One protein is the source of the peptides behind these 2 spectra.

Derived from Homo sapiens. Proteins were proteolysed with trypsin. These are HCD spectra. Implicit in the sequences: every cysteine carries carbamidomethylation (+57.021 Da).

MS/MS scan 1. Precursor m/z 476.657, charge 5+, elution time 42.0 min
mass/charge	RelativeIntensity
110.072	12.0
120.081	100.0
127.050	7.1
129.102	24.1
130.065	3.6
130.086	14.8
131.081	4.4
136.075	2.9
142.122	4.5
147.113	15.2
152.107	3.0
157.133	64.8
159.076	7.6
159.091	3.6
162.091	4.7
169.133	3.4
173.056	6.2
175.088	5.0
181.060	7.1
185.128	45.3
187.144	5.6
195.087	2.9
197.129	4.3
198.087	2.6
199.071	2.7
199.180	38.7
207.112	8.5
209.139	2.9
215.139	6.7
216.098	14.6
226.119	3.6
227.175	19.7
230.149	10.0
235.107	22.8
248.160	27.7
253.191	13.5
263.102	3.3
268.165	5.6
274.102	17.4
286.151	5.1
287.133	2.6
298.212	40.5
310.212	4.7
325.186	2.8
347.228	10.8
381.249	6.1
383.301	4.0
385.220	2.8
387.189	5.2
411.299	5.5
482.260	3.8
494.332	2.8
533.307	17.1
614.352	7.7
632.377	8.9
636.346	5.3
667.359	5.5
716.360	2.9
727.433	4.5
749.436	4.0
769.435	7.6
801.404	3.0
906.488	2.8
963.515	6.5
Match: ALLLTGDFSQAGNKGHHVWVTK
Match probability: 99%
Also possible: none
Peak labels:
  110.07 immonium H
  120.08 immonium F
  129.10 y1-H2O
  130.09 y1-NH3
  131.08 int(TG-CO)
  147.11 y1
  157.13 a2
  159.08 int(TG)
  159.09 immonium W
  173.06 int(GD)
  185.13 b2
  187.14 int(LT-CO)
  195.09 int(GH)
  197.13 int(LT-H2O)
  198.09 int(SQ-H2O)
  199.18 int(LL-CO)
  207.11 int(FS-CO)
  215.14 int(LT)
  216.10 int(SQ)
  227.18 int(LL)
  230.15 y2-H2O
  235.11 int(FS)
  248.16 y2
  263.10 int(DF)
  274.10 int(TGD)
  287.13 int(SQA)
  298.21 b3
  347.23 y3
  383.30 a4
  385.22 y6++
  387.19 int(LTGD)
  411.30 b4
  482.26 y8++
  494.33 b5-H2O
  533.31 y4
  632.38 y5
  667.36 y12++
  769.44 y6
  906.49 y7
  963.52 y8

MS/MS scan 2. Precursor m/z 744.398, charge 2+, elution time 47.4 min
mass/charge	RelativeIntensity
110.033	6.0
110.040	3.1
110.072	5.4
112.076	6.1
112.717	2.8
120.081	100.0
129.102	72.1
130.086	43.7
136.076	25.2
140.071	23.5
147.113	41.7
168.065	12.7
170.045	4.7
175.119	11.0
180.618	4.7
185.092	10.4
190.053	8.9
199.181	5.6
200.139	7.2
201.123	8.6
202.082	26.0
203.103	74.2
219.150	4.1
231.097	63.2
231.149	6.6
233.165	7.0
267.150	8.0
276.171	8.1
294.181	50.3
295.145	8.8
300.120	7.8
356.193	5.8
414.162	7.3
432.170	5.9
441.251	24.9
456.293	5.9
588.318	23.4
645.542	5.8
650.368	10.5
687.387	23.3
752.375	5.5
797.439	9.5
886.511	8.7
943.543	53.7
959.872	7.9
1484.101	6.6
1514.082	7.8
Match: TESNLGAKVFFFK
Match probability: 99%
Also possible: none
Peak labels:
  120.08 immonium F
  129.10 y1-H2O
  130.09 y1-NH3
  147.11 y1
  200.14 int(AK)
  202.08 int(SN)
  203.10 a2
  231.10 b2
  267.15 int(FF-CO)
  276.17 y2-H2O
  294.18 y2
  295.15 int(FF)
  300.12 b3-H2O
  356.19 int(NLGA)
  414.16 b4-H2O
  432.17 b4
  441.25 y3
  588.32 y4
  687.39 y5
  886.51 y7
  943.54 y8

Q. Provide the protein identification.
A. Large ribosomal subunit protein mL46 (MRPL46, Q9H2W6).

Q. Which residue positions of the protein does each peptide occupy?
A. TESNLGAKVFFFK (223-235), ALLLTGDFSQAGNKGHHVWVTK (236-257).

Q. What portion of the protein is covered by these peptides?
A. A total of 35 of 279 residues (13%).